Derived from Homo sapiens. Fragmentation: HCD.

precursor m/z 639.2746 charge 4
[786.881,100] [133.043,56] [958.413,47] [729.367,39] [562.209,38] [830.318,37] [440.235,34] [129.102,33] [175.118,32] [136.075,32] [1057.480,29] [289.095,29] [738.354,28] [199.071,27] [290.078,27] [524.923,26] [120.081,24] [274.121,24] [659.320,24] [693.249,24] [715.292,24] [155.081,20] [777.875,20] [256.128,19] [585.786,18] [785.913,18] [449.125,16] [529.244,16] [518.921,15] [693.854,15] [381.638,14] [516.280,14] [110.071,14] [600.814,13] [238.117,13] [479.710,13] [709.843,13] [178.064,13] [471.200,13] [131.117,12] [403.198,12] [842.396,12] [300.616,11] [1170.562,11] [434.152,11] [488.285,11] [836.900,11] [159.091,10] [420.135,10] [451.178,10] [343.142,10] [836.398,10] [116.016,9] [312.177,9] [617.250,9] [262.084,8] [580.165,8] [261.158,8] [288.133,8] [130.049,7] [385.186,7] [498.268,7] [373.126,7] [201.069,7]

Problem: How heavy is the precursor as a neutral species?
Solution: Multiplying (m/z − 1.00728) by 4 gives a neutral mass of 2553.069 Da.

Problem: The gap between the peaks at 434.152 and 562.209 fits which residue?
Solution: Delta = 128.057; match: glutamine (Q) (residue mass 128.059).

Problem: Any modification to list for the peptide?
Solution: Yes. The peptide carries the following: carbamidomethylation on C2, carbamidomethylation on C3, carbamidomethylation on C6 and carbamidomethylation on C16.

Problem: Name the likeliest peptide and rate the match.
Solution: LC[Carbamidomethyl]C[Carbamidomethyl]QMC[Carbamidomethyl]EPGTFLVKDC[Carbamidomethyl]DQHR
Match probability: 99%

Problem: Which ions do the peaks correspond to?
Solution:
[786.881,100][y13++] [133.043,56][imm(C(cam))] [958.413,47][y7] [729.367,39][?] [562.209,38][b4] [830.318,37][y6] [440.235,34][y3] [129.102,33][?] [175.118,32][y1] [136.075,32][?] [1057.480,29][y8] [289.095,29][C[Carbamidomethyl]Q internal] [738.354,28][y12++] [199.071,27][?] [290.078,27][C[Carbamidomethyl]E internal] [524.923,26][y13+++] [120.081,24][imm(F)] [274.121,24][b2] [659.320,24][y10++] [693.249,24][b5] [715.292,24][y5] [155.081,20][PG internal] [777.875,20][y13-H2O++] [256.128,19][PGT internal] [585.786,18][y9++] [785.913,18][?] [449.125,16][C[Carbamidomethyl]C[Carbamidomethyl]Q internal] [529.244,16][y8++] [518.921,15][?] [693.854,15][?] [381.638,14][?] [516.280,14][PGTFL internal] [110.071,14][imm(H)] [600.814,13][?] [238.117,13][PGT-H2O internal] [479.710,13][y7++] [709.843,13][y11++] [178.064,13][?] [471.200,13][y7-NH3++] [131.117,12][?] [403.198,12][PGTF internal] [842.396,12][y14-H2O++] [300.616,11][?] [1170.562,11][y9] [434.152,11][b3] [488.285,11][?] [836.900,11][?] [159.091,10][?] [420.135,10][C[Carbamidomethyl]QM internal] [451.178,10][?] [343.142,10][?] [836.398,10][?] [116.016,9][?] [312.177,9][y2] [617.250,9][?] [262.084,8][C[Carbamidomethyl]E-CO internal] [580.165,8][C[Carbamidomethyl]C[Carbamidomethyl]QM internal] [261.158,8][FL internal] [288.133,8][?] [130.049,7][?] [385.186,7][?] [498.268,7][?] [373.126,7][?] [201.069,7][?]